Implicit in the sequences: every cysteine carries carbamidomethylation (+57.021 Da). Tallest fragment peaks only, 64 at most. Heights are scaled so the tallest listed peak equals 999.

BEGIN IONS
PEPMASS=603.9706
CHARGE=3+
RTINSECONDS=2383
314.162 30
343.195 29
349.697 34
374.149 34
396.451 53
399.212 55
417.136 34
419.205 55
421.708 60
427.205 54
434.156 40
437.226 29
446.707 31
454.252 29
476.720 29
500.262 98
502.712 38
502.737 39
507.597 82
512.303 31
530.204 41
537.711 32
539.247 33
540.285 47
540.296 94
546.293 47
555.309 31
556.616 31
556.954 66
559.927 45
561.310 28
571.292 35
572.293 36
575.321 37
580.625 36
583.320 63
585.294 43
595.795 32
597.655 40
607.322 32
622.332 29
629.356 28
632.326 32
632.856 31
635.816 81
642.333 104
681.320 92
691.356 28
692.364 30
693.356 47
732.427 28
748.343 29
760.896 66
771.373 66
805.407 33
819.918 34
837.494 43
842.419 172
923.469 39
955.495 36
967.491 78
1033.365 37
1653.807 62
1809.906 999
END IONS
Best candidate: AAFHLWEIAEAAHSTR
Confidence in the match: 99%
Molecular formula: C82H120N24O23
Monoisotopic mass: 1808.8958 Da
Intensity explained: 54%
Bond coverage: 10 of 15
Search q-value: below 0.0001
Neutral mass: 1808.890 Da
Annotated peaks:
y4+ 500.262
y5+ +A 571.292
y6+ +A 642.333
y7+ +E 771.373
y8+ +A 842.419
y8++ 421.708
y9+ +I 955.495
y11++ +WE 635.816
y12++ +L 692.364
y13++ +H 760.896
y13+++ 507.597
y14+++ +F 556.616
b4+ 427.205
b5+ +L 540.296
b7-H2O++ 419.205
a4+ 399.212
a5+ 512.303
prec+ 1809.906

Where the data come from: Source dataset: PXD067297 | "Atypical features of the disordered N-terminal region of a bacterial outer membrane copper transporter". This sample is of Caulobacter vibrioides NA1000 origin. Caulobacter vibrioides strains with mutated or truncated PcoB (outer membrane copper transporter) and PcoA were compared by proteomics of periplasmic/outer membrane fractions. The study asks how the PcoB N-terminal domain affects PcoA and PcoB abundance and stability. Experimental condition: strain: NA1000; medium: PYE. Proteolysis was carried out with trypsin. Run on timsTOF Pro.